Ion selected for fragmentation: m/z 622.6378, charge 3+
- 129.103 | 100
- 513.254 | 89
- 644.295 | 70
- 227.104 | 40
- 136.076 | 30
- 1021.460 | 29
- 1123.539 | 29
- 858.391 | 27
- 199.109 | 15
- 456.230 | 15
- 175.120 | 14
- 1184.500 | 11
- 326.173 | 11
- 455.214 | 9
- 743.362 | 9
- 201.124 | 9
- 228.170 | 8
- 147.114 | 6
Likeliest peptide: VKPEVEYYDVMGGSHR
Confidence: 98%
PTMs: none | Chemical formula: C82H124N22O26S | Calculated monoisotopic mass: 1864.8778 Da | Mass error: +7.4 ppm | Intensity explained: 78% | Bonds covered: 9 of 15 | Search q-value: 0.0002 | Measured neutral mass: 1864.892 Da | Order taken from the database: V1-K2, P3-E6, G13-H15
Identified fragments: 175.120 is y1 | 456.230 is y4 | 513.254 is y5 | 644.295 is y6 | 743.362 is y7 | 858.391 is y8 | 1021.460 is y9 | 1184.500 is y10 | 228.170 is b2 | 1123.539 is b9 | 199.109 is int(PE-CO) | 227.104 is int(PE) | 326.173 is int(PEV) | 455.214 is int(PEVE) | 136.076 is imm(Y)

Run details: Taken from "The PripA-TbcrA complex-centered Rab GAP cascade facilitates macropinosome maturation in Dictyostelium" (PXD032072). Biological source: Dictyostelium discoideum. Enzymatic digestion was performed using trypsin. Setup: Q Exactive, HCD.